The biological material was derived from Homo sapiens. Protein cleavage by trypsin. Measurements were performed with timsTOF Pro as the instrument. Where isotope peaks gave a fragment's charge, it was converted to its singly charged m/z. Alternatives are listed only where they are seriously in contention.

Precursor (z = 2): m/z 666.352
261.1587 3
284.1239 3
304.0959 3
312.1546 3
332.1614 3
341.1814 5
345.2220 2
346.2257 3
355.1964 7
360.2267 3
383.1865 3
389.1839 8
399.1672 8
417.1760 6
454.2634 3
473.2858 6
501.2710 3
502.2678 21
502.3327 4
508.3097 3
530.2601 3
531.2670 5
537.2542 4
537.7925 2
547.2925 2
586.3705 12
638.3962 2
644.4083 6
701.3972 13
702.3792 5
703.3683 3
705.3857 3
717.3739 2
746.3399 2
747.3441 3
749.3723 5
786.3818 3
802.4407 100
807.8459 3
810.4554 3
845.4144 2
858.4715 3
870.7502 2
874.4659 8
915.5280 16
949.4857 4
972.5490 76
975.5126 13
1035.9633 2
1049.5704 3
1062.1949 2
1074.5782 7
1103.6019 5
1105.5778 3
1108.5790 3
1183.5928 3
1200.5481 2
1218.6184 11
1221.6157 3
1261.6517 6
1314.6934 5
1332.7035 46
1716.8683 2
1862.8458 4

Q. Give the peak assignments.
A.
345.2220	y3
473.2858	y4
586.3705	y5
701.3972	y6
802.4407	y7
915.5280	y8
972.5490	y9
1103.6019	y10
1218.6184	y11
417.1760	b4
530.2601	b5
746.3399	b7
399.1672	b4-H2O
332.1614	a3
389.1839	a4
502.2678	a5
304.0959	internal N[+0.9840]MG

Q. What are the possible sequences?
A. LN[+0.9840]MGITDLQGLR
ID confidence: firm

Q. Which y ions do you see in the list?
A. y3, y4, y5, y6, y7, y8, y9, y10 and y11.

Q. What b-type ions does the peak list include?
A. b4, b5 and b7.

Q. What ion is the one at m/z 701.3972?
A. That peak, m/z 701.3972, is y6: the last 6 residues (DLQGLR), charge 1+.

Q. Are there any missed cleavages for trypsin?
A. The peptide contains none.